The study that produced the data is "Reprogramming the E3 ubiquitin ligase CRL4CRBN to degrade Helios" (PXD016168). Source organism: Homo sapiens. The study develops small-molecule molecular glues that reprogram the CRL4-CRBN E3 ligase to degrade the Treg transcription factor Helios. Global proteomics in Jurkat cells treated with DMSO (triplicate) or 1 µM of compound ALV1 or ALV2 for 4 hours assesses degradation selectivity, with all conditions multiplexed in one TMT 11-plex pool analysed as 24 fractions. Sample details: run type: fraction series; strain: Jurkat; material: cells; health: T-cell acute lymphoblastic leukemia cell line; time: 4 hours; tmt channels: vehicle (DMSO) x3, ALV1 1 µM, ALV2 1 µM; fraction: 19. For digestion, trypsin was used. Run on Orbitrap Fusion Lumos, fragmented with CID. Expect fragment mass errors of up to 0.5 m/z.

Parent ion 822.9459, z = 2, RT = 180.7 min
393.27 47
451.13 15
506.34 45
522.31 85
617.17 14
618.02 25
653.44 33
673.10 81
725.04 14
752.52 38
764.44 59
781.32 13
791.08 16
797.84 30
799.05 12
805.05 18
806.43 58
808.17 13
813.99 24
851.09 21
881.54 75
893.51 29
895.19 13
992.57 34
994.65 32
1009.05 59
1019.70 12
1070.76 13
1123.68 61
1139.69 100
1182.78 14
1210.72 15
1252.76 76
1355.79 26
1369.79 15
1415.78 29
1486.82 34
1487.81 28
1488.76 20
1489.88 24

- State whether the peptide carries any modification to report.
  Affirmative: a TMT 6/10/11-plex tag on the N-terminus.

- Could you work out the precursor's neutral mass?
  Computed: 1643.877 Da. Method: (m/z − 1.00728) × 2.

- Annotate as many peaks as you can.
  y4 at 522.31; y6 +IE at 764.44; y7 +E at 893.51; y8 +V at 992.57; y9 +F at 1139.69; y10 +I at 1252.76; b1 +[+229.1629]-Y at 393.27; b2 +I at 506.34; b3 +F at 653.44; b4 +V at 752.52; b5 +E at 881.54; b6 +I at 994.65; b7 +E at 1123.68; b8 +S at 1210.72; y10-H2O^2+ at 618.02; b9-H2O at 1355.79; precursor-H2O^2+ at 813.99

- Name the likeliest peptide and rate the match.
  - [+229.1629]-YIFVEIESYPR, probability 99%

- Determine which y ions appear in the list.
  y4, y6, y7, y8, y9 and y10.

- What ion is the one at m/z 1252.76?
  m/z 1252.76 corresponds to y10, i.e. the last 10 residues (IFVEIESYPR), charge 1+.

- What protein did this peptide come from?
  Mitochondrial import inner membrane translocase subunit Tim21 (TIMM21, Q9BVV7), residues 225 to 235.